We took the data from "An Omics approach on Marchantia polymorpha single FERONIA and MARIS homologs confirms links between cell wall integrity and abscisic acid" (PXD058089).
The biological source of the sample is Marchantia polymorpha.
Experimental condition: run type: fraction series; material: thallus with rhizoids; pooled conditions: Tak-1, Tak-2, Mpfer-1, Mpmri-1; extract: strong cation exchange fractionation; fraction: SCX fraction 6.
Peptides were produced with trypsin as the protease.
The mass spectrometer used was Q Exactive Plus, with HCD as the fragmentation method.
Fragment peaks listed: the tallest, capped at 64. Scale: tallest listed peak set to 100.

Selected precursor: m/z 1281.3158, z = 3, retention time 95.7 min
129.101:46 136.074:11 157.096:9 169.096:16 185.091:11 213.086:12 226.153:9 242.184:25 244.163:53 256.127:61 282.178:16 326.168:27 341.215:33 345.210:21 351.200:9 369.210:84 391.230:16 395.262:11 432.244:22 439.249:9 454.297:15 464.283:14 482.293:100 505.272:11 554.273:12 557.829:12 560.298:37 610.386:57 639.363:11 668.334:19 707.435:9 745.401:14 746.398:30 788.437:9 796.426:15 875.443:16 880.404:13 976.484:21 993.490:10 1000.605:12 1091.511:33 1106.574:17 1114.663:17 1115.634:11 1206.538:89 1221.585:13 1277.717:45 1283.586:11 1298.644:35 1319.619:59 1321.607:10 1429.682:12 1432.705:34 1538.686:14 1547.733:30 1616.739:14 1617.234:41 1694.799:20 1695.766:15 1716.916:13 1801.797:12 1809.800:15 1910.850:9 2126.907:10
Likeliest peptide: SPAILKPPPVNYPDLIDTTDFDLLDDTESVQSTPK
ID confidence: 99%
Chemical formula: C172H269N39O60
Calculated monoisotopic mass: 3840.9197 Da
Mass error: +1.5 ppm
Cleavages seen: 24 of 34
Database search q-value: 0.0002
Protein's organism: Marchantia polymorpha
Measured neutral mass: 3840.926 Da
What each peak is:
  129.101 y1-18
  136.074 immonium Y
  157.096 a2
  169.096 internal PA
  185.091 b2
  213.086 internal PD
  226.153 y2-18
  242.184 internal LK
  244.163 y2
  256.127 b3
  282.178 internal PAI
  326.168 internal PDL
  341.215 a4
  345.210 y3
  351.200 b4-18
  369.210 b4
  391.230 internal PPPV
  395.262 internal PAIL
  432.244 y4
  439.249 internal PDLI
  454.297 a5
  464.283 b5-18
  482.293 b5
  505.272 internal PPPVN
  554.273 internal PDLID
  557.829 b11(2+)
  560.298 y5
  610.386 b6
  639.363 b12(2+)
  668.334 internal PPPVNY
  707.435 b7
  745.401 b14(2+)
  746.398 y7
  875.443 y8
  976.484 y9
  1000.605 b10
  1091.511 y10
  1114.663 b11
  1206.538 y11
  1277.717 b12
  1319.619 y12
  1432.705 y13
  1547.733 y14
  1694.799 y15
  1910.850 y17